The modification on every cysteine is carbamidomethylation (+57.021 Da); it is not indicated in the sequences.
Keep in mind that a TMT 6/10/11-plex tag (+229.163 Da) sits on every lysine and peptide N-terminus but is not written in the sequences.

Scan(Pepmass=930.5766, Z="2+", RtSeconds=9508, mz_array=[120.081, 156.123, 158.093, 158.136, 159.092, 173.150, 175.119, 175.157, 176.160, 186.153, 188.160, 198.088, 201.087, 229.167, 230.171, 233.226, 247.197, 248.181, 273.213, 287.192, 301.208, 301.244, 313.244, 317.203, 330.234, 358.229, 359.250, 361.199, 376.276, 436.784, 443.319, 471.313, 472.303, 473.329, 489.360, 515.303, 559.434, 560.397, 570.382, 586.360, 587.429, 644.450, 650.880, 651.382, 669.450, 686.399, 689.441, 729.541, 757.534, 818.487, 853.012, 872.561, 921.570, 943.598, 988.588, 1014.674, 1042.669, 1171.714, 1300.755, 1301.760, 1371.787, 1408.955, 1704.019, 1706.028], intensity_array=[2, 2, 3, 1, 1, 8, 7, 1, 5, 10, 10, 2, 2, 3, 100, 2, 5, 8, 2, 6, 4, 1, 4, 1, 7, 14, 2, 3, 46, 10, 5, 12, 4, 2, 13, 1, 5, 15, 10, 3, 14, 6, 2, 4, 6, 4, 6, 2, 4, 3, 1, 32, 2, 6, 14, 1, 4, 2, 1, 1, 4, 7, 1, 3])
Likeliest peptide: KGLDAVEEALK
Certainty: near certain
Formula: C75[13C]12H149N16[15N]3O24; Precursor error: +2.7 ppm; Cleavages seen: 10 of 10; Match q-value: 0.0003; Measured neutral mass: 1859.139 Da
Peak labels:
376.276	y1
489.360	y2
560.397	y3
689.441	y4
818.487	y5
988.588	y7
587.429	b1
644.450	b2
757.534	b3
872.561	b4
943.598	b5
472.303	b5++
1042.669	b6
1171.714	b7
586.360	b7++
1300.755	b8
650.880	b8++
1371.787	b9
686.399	b9++
359.250	y1-NH3
559.434	a1
729.541	a3
1014.674	a6
921.570	p-H2O++
201.087	EA internal
230.171	cleaved tag
1301.760	b8 isotope

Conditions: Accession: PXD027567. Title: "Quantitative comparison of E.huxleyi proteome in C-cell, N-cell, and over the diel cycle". Sample origin: Emiliania huxleyi. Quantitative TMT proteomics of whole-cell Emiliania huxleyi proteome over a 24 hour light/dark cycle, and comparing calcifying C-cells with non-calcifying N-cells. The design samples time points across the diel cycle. The digestion used trypsin. Instrument and fragmentation method: Q Exactive HF, HCD.